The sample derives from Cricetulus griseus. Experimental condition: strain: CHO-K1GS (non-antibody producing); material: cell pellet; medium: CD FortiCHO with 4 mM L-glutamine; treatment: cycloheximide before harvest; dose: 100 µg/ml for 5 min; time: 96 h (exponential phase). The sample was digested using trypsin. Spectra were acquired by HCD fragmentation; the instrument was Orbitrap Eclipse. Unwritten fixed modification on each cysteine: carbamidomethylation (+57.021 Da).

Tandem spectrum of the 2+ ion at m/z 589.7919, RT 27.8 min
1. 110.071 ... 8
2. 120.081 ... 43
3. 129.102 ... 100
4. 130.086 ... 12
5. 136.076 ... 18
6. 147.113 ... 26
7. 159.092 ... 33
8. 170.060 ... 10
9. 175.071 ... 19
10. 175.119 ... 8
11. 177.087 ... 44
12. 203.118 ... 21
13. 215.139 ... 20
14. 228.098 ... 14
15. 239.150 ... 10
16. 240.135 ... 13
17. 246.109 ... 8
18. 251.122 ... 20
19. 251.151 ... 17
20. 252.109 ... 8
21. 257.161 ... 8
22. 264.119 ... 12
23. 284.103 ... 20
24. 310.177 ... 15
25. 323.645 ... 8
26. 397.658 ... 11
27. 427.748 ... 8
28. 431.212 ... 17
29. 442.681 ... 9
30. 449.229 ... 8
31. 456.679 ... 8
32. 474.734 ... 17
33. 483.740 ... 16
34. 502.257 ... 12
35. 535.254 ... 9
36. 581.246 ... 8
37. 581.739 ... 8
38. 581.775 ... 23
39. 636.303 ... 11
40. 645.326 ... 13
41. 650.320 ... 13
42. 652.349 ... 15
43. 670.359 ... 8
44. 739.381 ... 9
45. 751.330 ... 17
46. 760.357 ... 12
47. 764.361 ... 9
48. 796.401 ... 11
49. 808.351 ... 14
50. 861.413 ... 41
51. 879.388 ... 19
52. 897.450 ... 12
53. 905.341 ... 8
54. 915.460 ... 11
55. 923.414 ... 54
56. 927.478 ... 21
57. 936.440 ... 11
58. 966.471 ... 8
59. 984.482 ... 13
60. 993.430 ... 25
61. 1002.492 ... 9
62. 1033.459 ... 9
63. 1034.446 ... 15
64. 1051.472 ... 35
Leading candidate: ELKPMASGTSSA
Confidence: very likely, 90%
Alternative assignments: n/a
Mods: none
Molecular formula: C48H83N13O19S
Precursor mass error: +3.7 ppm
Matched intensity: 19%
Backbone bonds with an ion: 5 of 11
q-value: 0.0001
Precursor neutral mass: 1177.569 Da
Ions assigned:
  177.09 y2
  215.14 a2
  246.11 y3-H2O
  264.12 y3
  449.23 b9-H2O++
  652.35 b6-H2O
  670.36 b6
  739.38 b7-H2O
  796.40 b8-H2O
  808.35 y9
  897.45 b9-H2O
  915.46 b9
  936.44 y10
  984.48 b10-H2O
  1002.49 b10
Probable co-eluting peptide: KQYDSFTYK, 2+, precursor 590.29. Ions: y1 147.11, b2 257.16, y2 310.18, b4 535.25, y5 645.33, y6 760.36, y7 923.41, b8 1033.46, y8 1051.47